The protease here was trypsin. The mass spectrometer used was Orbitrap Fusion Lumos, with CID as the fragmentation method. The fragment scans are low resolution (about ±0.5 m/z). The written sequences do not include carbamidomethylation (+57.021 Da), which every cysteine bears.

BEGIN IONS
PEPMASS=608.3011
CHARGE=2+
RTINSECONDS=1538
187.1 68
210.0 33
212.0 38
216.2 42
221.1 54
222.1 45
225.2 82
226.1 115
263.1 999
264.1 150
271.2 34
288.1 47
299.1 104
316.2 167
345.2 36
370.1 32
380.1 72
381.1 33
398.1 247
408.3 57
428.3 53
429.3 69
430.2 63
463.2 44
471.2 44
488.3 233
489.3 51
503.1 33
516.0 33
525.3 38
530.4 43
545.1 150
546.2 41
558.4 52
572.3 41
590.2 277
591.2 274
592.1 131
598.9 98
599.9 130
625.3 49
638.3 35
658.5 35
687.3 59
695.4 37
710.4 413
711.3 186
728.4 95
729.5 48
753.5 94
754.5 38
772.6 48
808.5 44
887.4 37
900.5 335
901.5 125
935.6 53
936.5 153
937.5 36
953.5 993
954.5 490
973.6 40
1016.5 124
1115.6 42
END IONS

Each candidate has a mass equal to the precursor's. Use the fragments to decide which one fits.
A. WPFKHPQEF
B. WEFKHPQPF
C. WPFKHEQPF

B fits best. Series b and y, matched ions: 1 for A, 11 for B and 3 for C.

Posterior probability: 0.99
Fragment annotation: 263.1 = y2, 288.1 = a2, 299.1 = b2-NH3, 316.2 = b2, 463.2 = b3, 471.2 = y4-NH3, 488.3 = y4, 489.3 = y4 13C, 625.3 = y5, 710.4 = b5-H2O, 728.4 = b5, 729.5 = b5 13C, 753.5 = y6, 754.5 = y6 13C, 808.5 = b6-NH3, 900.5 = y7, 901.5 = y7 13C, 935.6 = b7-H2O, 936.5 = b7-NH3, 937.5 = b7-NH3 13C, 953.5 = b7, 954.5 = b7 13C